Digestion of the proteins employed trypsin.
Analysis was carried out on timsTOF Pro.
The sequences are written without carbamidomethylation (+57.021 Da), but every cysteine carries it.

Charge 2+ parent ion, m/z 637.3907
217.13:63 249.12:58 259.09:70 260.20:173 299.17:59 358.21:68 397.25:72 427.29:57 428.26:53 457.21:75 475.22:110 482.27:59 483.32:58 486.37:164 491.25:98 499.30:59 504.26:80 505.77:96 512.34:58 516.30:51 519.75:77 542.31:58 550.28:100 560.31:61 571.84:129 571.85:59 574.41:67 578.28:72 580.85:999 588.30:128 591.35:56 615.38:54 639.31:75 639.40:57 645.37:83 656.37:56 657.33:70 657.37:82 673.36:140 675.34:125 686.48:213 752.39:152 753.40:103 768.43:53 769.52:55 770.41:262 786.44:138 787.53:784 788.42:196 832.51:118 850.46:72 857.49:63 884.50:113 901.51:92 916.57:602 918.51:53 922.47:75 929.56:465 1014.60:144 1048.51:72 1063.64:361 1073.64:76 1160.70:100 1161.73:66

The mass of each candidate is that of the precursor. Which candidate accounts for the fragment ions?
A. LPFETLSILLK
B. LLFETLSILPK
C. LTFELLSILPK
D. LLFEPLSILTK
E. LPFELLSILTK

A fits best. Matched fragment ions of the b and y series: 12 for A, 2 for B, 3 for C, 2 for D and 6 for E.

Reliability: near certain, 98%
Fragment assignments:
m/z 260.20: y2
m/z 358.21: b3
m/z 427.29: internal LSIL
m/z 475.22: internal PFET
m/z 486.37: y4
m/z 560.31: a5
m/z 571.84: y10-H2O++
m/z 580.85: y10++
m/z 588.30: b5
m/z 675.34: internal PFETLS
m/z 686.48: y6
m/z 769.52: y7-H2O
m/z 770.41: b7-H2O
m/z 787.53: y7
m/z 788.42: b7
m/z 901.51: b8
m/z 916.57: y8
m/z 1063.64: y9
m/z 1160.70: y10